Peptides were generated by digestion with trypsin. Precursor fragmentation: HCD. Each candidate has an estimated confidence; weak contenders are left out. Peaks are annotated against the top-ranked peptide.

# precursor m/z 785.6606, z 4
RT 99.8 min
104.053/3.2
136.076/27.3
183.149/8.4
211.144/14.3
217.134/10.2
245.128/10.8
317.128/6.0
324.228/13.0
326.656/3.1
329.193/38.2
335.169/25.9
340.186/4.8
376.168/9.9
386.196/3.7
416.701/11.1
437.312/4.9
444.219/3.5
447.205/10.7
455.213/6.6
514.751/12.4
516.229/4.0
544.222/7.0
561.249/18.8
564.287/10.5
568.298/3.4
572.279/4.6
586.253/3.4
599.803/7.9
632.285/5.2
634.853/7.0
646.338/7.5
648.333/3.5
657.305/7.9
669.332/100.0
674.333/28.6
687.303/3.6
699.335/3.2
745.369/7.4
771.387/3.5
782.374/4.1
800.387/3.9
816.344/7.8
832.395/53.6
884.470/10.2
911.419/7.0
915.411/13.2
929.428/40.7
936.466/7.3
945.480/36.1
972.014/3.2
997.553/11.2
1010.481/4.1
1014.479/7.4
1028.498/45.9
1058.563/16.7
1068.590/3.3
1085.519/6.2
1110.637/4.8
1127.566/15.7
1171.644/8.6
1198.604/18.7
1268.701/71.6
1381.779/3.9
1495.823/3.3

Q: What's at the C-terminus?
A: It is arginine (R).

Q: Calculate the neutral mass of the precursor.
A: 3138.613 Da, i.e. (m/z − 1.00728) × 4.

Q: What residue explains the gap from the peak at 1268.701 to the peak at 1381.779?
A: A difference of 113.078 is observed; it matches leucine or isoleucine (L/I), residue mass 113.084.

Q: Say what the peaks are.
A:
* 104.053 = immonium M
* 136.076 = immonium Y
* 183.149 = a2
* 211.144 = b2
* 217.134 = int. PF-CO
* 245.128 = int. PF
* 317.128 = int. MAN
* 324.228 = int. IPL
* 326.656 = y6-NH3 2+
* 329.193 = y3
* 335.169 = y6 2+
* 340.186 = b3
* 376.168 = int. PFM
* 416.701 = y7 2+
* 437.312 = int. IPLL
* 444.219 = y4
* 447.205 = int. APFM
* 455.213 = int. PELD
* 561.249 = int. PFMAN
* 568.298 = b5
* 572.279 = y5
* 586.253 = int. PELDM
* 634.853 = y11 2+
* 669.332 = y6
* 674.333 = int. PFMANI
* 687.303 = int. PELDMT
* 699.335 = b6
* 782.374 = b7-H2O
* 800.387 = b7
* 832.395 = y7
* 911.419 = b8-H2O
* 929.428 = b8
* 945.480 = y8
* 1010.481 = b9-H2O
* 1028.498 = b9
* 1058.563 = y9
* 1127.566 = b10
* 1171.644 = y10
* 1198.604 = b11
* 1268.701 = y11
* 1381.779 = y12
* 1495.823 = y13

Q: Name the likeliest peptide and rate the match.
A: IPELDMTEVVAPFMANIPLLLYPQDGPR
Confidence: very high

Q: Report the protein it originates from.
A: Prosaposin (PSAP, P07602), residues 159 to 186.

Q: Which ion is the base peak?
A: The signal at m/z 669.332 is annotated y6: the last 6 residues (PQDGPR), charge 1+.

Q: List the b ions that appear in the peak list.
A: b2, b3, b5, b6, b7, b8, b9, b10 and b11.

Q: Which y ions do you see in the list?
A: y3, y4, y5, y6, y7, y8, y9, y10, y11, y12 and y13.